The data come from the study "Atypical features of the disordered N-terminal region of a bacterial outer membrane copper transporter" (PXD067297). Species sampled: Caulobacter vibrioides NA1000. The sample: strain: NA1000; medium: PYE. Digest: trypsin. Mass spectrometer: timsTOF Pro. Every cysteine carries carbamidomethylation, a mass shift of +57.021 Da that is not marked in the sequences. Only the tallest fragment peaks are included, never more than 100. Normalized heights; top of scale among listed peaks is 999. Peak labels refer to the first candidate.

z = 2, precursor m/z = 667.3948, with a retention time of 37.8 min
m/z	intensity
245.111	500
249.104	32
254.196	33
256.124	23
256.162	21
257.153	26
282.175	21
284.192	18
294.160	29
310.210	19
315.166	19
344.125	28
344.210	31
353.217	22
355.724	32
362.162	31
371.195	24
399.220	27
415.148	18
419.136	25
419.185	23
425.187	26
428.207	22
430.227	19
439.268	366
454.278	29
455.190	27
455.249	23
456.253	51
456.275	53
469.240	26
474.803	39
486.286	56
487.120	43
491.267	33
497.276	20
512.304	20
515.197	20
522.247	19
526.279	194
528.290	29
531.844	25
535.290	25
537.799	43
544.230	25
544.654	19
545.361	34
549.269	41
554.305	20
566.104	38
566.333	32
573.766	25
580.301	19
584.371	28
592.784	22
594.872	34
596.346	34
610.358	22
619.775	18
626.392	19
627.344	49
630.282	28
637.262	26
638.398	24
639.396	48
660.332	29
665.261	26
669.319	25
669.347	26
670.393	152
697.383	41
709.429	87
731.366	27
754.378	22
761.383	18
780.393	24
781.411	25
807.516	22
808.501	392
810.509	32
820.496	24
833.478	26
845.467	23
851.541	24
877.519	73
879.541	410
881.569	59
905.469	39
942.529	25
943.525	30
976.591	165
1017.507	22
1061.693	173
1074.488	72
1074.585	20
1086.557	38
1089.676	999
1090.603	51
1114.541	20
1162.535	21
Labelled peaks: 245.111: y(2) +PE, 455.249: y(4) +PI, 526.279: y(5) +A, 454.278: b(4), 638.398: b(6) +AI, 709.429: b(7) +A, 808.501: b(8) +V, 879.541: b(9) +A, 976.591: b(10) +P, 1089.676: b(11) +I, 851.541: a(9)
Best match: IRPSAIAVAPIPE
Reliability: 0.99
Elemental formula: C61H104N16O17
Calculated monoisotopic mass: 1332.7765 Da
Explained intensity: 47%
Bond coverage: 7 of 12
From protein: Threonylcarbamoyl-AMP synthase (CCNA_03501, A0A0H3CDG1)
Location: 294-306
Neutral mass: 1332.775 Da
Peptide ends: one end was not made by the enzyme
Order taken from the database: I1-S4, A5-I6, P12-E13